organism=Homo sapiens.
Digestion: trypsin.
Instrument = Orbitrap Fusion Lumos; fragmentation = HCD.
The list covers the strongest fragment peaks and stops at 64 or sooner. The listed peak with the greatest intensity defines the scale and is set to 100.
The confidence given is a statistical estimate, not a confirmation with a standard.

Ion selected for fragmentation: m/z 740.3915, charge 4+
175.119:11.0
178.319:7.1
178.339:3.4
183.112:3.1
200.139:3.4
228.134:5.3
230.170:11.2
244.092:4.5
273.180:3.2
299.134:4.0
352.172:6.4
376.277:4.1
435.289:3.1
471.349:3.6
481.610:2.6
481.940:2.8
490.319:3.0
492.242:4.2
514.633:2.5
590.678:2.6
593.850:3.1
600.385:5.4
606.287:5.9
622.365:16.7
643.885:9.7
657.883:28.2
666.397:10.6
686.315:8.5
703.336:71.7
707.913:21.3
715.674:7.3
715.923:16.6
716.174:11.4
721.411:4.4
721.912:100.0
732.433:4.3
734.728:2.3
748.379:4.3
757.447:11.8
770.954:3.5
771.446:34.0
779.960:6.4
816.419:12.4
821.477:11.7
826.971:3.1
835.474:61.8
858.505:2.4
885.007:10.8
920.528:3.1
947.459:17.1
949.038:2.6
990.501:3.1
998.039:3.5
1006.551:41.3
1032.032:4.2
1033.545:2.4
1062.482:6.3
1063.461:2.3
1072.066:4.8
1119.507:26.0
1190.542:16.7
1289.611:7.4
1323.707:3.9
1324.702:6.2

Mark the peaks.
- 175.119: y1 +R
- 492.242: y4 +STE
- 606.287: y5 +N
- 703.336: y6 +P
- 352.172: y6 2+
- 816.419: y7 +L
- 947.459: y8 +M
- 1062.482: y9 +D
- 1119.507: y10 +G
- 1190.542: y11 +A
- 1289.611: y12 +V
- 471.349: b2 +IK[TMT6plex]
- 600.385: b3 +E
- 435.289: b5 2+ +IR
- 593.850: b8 2+ +EST
- 622.365: b9 2+ +G
- 657.883: b10 2+ +A
- 721.912: b11 2+ +Q
- 481.610: b11 3+
- 771.446: b12 2+ +V
- 514.633: b12 3+
- 835.474: b13 2+ +Q
- 885.007: b14 2+ +V
- 920.528: b15 2+ +A
- 949.038: b16 2+ +G
- 1006.551: b17 2+ +D
- 1072.066: b18 2+ +M
- 686.315: y6-NH3
- 998.039: b17-NH3 2+
- 200.139: internal QV-CO
- 228.134: internal QV
- 244.092: internal AGD
- 299.134: internal PNS
- 230.170: intact tag
- 481.940: b11 3+ isotope

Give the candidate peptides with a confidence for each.
IK[TMT6plex]EIRESTGAQVQVAGDMLPNSTER
Match confidence: very strong, 99%

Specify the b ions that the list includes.
b2, b3, b5, b8, b9, b10, b11, b12, b13, b14, b15, b16, b17 and b18.